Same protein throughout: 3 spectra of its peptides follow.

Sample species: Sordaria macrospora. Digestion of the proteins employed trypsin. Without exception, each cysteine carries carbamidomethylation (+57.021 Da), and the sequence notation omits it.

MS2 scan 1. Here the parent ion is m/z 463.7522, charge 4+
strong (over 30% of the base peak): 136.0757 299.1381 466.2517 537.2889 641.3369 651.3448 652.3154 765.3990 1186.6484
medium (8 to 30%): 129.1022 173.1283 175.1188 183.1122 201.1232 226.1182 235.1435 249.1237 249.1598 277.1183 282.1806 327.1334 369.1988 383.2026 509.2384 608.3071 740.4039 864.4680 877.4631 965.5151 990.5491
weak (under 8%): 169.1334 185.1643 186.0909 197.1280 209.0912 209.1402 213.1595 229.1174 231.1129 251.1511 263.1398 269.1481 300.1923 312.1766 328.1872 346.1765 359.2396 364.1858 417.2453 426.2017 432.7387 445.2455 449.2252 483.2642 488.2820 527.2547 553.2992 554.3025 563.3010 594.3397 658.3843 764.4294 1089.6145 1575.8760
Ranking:
1) FEFNKPVIHVSHLER, 99%
Explained peaks:
ion	m/z
y(1)	175.1188
a(2)	249.1237
b(2)	277.1183
y(3)	417.2453
y(4)	554.3025
y(5)	641.3369
y(6)	740.4039
y(7)	877.4631
y(8)	990.5491
y(9)	1089.6145
y(13)	1575.8760
Probably mixed in: YYVTVIDAPGHR (3+, m/z 464.24): y(2) 312.1766, b(2) 327.1334, y(3) 369.1988, b(3) 426.2017, y(4) 466.2517, y(5) 537.2889, y(6) 652.3154, y(7) 765.3990, y(8) 864.4680, y(9) 965.5151

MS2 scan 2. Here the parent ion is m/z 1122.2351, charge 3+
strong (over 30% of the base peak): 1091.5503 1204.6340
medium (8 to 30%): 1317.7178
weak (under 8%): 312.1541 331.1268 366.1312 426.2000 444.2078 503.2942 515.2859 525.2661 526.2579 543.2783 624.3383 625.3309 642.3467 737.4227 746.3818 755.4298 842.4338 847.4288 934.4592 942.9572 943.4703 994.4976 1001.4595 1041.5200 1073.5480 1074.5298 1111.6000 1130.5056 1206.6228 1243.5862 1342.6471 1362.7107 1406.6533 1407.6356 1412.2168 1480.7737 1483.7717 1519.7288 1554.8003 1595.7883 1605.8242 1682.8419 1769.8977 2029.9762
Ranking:
1) ESINVVIENIDKEAQSDYILPFTNEQLSR, 99%
Explained peaks:
ion	m/z
b(3)-H2O	312.1541
int(QSD)	331.1268
int(SDY)	366.1312
b(4)-H2O	426.2000
b(4)	444.2078
y(4)	503.2942
a(5)	515.2859
b(5)-H2O	525.2661
b(5)	543.2783
b(6)-H2O	624.3383
b(6)	642.3467
b(7)-H2O	737.4227
y(6)	746.3818
b(7)	755.4298
y(7)	847.4288
b(17)-NH3++	934.4592
b(17)++	942.9572
y(8)	994.4976
y(9)-H2O	1073.5480
y(9)-NH3	1074.5298
y(9)	1091.5503
b(10)	1111.6000
y(10)	1204.6340
y(11)	1317.7178
y(12)	1480.7737
b(13)	1483.7717
b(14)	1554.8003
precursor++	1682.8419
b(16)	1769.8977
b(18)-H2O	2029.9762

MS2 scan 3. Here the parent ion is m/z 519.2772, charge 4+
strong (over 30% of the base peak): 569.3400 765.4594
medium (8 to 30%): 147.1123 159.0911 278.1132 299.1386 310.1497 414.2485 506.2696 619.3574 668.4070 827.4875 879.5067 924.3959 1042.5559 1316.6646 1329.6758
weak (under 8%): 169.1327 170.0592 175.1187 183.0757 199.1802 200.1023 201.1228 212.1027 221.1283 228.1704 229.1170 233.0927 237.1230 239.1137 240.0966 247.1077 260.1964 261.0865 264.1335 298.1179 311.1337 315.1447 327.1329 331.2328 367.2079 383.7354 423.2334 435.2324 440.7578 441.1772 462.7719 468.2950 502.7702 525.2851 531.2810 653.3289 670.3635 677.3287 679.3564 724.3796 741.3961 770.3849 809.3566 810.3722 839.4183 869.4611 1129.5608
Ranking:
1) VKWQQAQYYNPVTHALK, 99%
Explained peaks:
ion	m/z
y(1)	147.1123
immonium W	159.0911
int(QA)	200.1023
int(VT)	201.1228
int(NP)	212.1027
b(2)	228.1704
int(TH)	239.1137
y(2)	260.1964
int(YN)	278.1132
int(YY-CO)	299.1386
int(THA)	310.1497
int(WQ)	315.1447
int(YY)	327.1329
y(3)	331.2328
b(3)	414.2485
int(THAL)	423.2334
b(7)++	435.2324
int(YYN)	441.1772
y(4)	468.2950
int(PVTHA)	506.2696
b(4)-NH3	525.2851
y(5)	569.3400
int(PVTHAL)	619.3574
y(6)	668.4070
b(5)	670.3635
b(6)-NH3	724.3796
b(6)	741.3961
y(7)	765.4594
b(7)	869.4611
y(8)	879.5067
y(9)	1042.5559
y(11)-NH3	1316.6646

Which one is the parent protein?
Dolichyl-diphosphooligosaccharide--protein glycosyltransferase subunit 1 (SMACR_05819, A0A8S8ZKJ2).

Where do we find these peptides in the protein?
ESINVVIENIDKEAQSDYILPFTNEQLSR (70-98), FEFNKPVIHVSHLER (243-257), VKWQQAQYYNPVTHALK (290-306).

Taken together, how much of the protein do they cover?
Together they cover 61 out of 502 residues (12%).